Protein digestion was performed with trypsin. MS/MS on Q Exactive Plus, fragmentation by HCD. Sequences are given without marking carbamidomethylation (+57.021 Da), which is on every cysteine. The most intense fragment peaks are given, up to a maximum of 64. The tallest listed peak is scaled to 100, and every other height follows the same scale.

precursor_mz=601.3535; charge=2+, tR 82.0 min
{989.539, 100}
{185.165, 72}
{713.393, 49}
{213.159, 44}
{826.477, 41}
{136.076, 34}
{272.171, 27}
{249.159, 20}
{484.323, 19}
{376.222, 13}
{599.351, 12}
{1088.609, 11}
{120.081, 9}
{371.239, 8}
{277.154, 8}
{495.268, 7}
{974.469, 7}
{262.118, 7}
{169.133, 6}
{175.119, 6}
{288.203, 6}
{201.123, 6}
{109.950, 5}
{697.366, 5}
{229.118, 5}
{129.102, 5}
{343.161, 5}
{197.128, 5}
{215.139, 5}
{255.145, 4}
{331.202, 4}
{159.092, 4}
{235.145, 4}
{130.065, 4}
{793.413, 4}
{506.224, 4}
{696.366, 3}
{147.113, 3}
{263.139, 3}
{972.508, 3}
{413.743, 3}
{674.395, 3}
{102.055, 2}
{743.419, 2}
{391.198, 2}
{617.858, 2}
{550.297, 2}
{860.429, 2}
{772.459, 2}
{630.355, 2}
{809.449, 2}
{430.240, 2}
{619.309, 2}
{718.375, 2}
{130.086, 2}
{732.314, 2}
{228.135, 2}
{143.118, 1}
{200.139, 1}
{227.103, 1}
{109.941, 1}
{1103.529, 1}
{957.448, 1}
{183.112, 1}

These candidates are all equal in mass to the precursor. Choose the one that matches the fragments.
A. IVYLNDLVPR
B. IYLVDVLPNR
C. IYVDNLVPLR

Answer: A (IVYLNDLVPR). Matched b and y ions by option: 14 for A, 4 for B and 9 for C.

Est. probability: 0.99
Annotated peaks:
mz,ion
989.539,y8
185.165,a2
713.393,y6
213.159,b2
826.477,y7
136.076,Imm-Y
272.171,y2
249.159,internal YL-CO
484.323,y4
376.222,b3
599.351,y5
1088.609,y9
371.239,y3
277.154,internal YL
495.268,y8(2+)
169.133,internal VP-CO
175.119,y1
197.128,internal VP
255.145,y2-NH3
235.145,internal VY-CO
696.366,y6-NH3
263.139,internal VY
972.508,y8-NH3
413.743,y7(2+)
391.198,internal YLN
809.449,y7-NH3
718.375,b6
228.135,internal LN
200.139,internal LN-CO
Probably co-isolated: VENYFFDIR [z=2] - b2 229.118, y2 288.203, b3 343.161, b4 506.224, y4 550.297, y5 697.366, y6 860.429, y7 974.469